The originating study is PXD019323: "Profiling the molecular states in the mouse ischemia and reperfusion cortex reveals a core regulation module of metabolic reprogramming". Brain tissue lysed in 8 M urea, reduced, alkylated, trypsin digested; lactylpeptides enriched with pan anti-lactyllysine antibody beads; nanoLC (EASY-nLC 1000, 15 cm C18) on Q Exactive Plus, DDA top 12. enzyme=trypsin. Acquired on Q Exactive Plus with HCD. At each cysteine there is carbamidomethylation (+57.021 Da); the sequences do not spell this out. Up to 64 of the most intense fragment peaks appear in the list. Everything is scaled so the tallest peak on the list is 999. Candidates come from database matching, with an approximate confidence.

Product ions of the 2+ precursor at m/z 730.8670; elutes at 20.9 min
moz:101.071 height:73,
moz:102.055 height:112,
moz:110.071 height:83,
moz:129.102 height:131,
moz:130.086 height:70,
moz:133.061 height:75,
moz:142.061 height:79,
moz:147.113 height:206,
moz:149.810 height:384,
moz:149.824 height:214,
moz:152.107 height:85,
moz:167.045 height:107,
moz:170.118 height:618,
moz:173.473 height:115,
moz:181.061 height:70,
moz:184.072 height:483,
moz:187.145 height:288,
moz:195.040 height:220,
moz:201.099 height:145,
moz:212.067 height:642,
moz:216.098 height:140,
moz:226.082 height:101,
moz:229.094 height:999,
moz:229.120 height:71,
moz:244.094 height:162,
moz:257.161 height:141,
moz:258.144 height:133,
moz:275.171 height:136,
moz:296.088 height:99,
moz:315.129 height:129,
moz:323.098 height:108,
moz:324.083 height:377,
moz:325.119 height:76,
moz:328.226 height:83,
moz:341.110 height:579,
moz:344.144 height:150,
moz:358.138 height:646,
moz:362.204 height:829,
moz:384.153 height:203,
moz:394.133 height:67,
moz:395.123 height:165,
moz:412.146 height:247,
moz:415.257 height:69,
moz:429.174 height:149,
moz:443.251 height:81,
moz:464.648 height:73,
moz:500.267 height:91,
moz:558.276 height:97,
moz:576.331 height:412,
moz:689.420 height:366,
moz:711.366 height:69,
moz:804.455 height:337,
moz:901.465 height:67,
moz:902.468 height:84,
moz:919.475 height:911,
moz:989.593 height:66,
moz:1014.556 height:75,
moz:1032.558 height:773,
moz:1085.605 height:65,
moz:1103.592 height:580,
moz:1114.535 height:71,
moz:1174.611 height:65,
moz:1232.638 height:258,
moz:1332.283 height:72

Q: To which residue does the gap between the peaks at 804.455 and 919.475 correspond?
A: The peaks are 115.020 apart, matching aspartate (D) with residue mass 115.027.

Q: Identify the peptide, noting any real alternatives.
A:
#1 NNEALDDLK(hib)SQK (prob. 90%)

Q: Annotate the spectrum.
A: y1 = 147.113, y2 = 275.171, y3 = 362.204, y4 = 576.331, y5 = 689.420, y6 = 804.455, y7 = 919.475, y8 = 1032.558, y9 = 1103.592, y10 = 1232.638, b2 = 229.094, b3 = 358.138, b4 = 429.174, y1-H2O = 129.102, y1-NH3 = 130.086, y2-H2O = 257.161, y2-NH3 = 258.144, y7-H2O = 901.465, y8-H2O = 1014.556, b2-NH3 = 212.067, b3-NH3 = 341.110, b4-NH3 = 412.146, a2 = 201.099, int SQ = 216.098, int NE-H2O = 226.082, int LD = 229.120, int NE = 244.094, int NEA = 315.129, int LK(hib) = 328.226, int LDD = 344.144, int LK(hib)S = 415.257, int DLK(hib) = 443.251, int DDLK(hib) = 558.276, Q immonium = 101.071, E immonium = 102.055